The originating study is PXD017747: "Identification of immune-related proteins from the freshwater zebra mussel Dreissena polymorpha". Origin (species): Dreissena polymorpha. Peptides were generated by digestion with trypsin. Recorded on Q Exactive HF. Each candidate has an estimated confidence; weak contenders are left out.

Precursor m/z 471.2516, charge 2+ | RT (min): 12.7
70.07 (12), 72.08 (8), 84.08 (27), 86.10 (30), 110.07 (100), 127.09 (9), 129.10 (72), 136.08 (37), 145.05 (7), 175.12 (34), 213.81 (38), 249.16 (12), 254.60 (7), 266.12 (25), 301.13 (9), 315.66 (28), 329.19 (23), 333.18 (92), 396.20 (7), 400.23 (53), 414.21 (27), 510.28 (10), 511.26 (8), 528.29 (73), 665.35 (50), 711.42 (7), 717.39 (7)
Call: LYHQAPGR, 99%
Elemental formula: C42H64N14O11
Ions assigned: [(175.12, "y1"), (329.19, "y3"), (400.23, "y4"), (528.29, "y5"), (665.35, "y6"), (333.18, "y6++"), (414.21, "b3"), (511.26, "y5-NH3"), (396.20, "b3-H2O"), (249.16, "a2"), (266.12, "int HQ"), (301.13, "int YH"), (70.07, "immonium P"), (86.10, "immonium L/I"), (110.07, "immonium H"), (136.08, "immonium Y")]